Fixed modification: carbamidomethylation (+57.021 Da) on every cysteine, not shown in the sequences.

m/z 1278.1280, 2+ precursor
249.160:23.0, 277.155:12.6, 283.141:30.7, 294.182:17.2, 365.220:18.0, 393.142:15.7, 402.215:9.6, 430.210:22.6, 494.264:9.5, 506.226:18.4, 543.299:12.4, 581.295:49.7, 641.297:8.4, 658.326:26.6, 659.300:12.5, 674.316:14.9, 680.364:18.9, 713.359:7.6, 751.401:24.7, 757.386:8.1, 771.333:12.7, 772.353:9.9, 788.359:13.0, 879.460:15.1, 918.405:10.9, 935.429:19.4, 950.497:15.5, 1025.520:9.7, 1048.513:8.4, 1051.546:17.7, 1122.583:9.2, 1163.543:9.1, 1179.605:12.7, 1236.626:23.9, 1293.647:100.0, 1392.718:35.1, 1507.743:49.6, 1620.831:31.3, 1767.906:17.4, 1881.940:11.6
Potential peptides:
1. LYGGDPANFLDVGGGATAQAVSEAFK (99%)
Calculated monoisotopic mass: 2554.2340 Da
Peak annotations: 294.182 (y2); 365.220 (y3); 494.264 (y4); 581.295 (y5); 680.364 (y6); 751.401 (y7); 879.460 (y8); 950.497 (y9); 1051.546 (y10); 1122.583 (y11); 1179.605 (y12); 1236.626 (y13); 1293.647 (y14); 1392.718 (y15); 1507.743 (y16); 1620.831 (y17); 1767.906 (y18); 1881.940 (y19); 1025.520 (y21 2+); 277.155 (b2); 506.226 (b5); 674.316 (b7); 788.359 (b8); 935.429 (b9); 1048.513 (b10); 1163.543 (b11); 771.333 (b8-NH3); 918.405 (b9-NH3); 249.160 (a2); 283.141 (int PAN); 393.142 (int YGGD); 430.210 (int PANF); 658.326 (int PANFLD)

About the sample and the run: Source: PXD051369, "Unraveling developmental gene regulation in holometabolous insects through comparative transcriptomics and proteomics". The sample analysed here came from Bombyx mori. Experimental condition: material: whole animal; time: pupa, day 3 post-pupation; stage: pupa. Protease used: trypsin. Which instrument and fragmentation? Orbitrap Exploris 480 and HCD.